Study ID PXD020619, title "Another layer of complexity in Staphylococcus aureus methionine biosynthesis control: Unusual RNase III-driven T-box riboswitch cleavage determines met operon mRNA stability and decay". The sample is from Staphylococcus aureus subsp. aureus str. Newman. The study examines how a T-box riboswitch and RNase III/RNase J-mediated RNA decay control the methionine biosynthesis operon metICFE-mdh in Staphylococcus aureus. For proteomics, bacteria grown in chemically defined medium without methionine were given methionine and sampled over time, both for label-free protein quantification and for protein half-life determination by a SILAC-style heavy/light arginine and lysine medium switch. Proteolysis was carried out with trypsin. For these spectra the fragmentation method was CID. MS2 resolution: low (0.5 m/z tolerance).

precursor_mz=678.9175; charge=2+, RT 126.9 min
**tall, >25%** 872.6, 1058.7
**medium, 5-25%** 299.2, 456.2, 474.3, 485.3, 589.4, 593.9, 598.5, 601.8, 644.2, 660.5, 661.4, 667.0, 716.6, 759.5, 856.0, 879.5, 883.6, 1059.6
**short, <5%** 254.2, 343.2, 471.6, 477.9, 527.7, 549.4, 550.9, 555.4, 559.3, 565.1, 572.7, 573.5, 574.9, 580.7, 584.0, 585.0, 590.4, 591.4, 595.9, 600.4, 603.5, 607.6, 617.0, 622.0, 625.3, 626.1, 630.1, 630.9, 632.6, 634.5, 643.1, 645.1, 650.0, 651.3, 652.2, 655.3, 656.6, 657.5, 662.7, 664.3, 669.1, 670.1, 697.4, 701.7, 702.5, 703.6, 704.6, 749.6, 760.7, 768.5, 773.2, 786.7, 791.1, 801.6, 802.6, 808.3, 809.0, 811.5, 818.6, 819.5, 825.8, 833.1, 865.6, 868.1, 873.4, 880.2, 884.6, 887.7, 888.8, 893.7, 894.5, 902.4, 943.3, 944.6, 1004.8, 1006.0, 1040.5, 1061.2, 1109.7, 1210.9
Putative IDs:
- [Carbamidomethyl]-LKWLVADLLTK [moderate]
Fragment annotation: 1058.7 y9; 872.6 y8; 660.5 y6; 759.5 y7; 299.2 b2; 593.9 y10(2+); 485.3 b3; 1059.6 y9 13C; 883.6 b7; 474.3 y4; 661.4 y6 13C; 589.4 y5; 884.6 b7 13C; 1109.7 b9; 768.5 b6; 760.7 y7 13C; 873.4 y8 13C